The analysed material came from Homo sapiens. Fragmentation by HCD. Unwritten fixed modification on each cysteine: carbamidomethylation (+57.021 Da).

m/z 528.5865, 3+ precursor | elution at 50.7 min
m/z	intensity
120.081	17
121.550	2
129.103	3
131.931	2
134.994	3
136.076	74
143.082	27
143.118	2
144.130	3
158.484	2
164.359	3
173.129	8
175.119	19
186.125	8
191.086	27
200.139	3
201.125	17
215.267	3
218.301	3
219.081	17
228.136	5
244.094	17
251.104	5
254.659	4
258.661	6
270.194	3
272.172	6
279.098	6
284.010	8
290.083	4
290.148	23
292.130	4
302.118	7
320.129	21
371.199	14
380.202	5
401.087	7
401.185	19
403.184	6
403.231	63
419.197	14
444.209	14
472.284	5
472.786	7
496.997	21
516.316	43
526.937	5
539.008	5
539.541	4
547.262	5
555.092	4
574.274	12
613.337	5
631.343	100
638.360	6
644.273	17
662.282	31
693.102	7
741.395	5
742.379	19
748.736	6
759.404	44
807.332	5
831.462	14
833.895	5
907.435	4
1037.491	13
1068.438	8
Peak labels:
m/z 631.343: y5
m/z 136.076: immonium Y
m/z 403.231: y3
m/z 759.404: y6
m/z 516.316: y4
m/z 662.282: b6
m/z 191.086: a2
m/z 290.148: y2
m/z 320.129: b3
m/z 401.185: b4-H2O
m/z 175.119: y1
m/z 742.379: y6-NH3
m/z 244.094: int QD
m/z 644.273: b6-H2O
m/z 219.081: b2
m/z 201.125: int TV
m/z 371.199: y6-H2O 2+
m/z 419.197: b4
m/z 444.209: int TVQD
m/z 1037.491: y8
m/z 574.274: y9-H2O 2+
m/z 1068.438: b9
m/z 173.129: int TV-CO
m/z 302.118: b3-H2O
m/z 258.661: y4 2+
m/z 279.098: int DY
m/z 613.337: y5-H2O
m/z 807.332: b7-H2O
m/z 228.136: int VQ
m/z 251.104: int DY-CO
m/z 547.262: b5
m/z 741.395: y6-H2O
m/z 380.202: y6 2+
m/z 292.130: a3
m/z 200.139: int VQ-CO
Interpretation: SMTVQDYQDLIDR
Est. probability: 0.99
Modifications: none; Chemical formula: C66H106N18O25S; Calculated mass: 1582.7297 Da; Error: +5.0 ppm; Intensity explained: 77%; Organism: Homo sapiens; Measured neutral mass: 1582.738 Da; Stretches of unproven order: S1-M2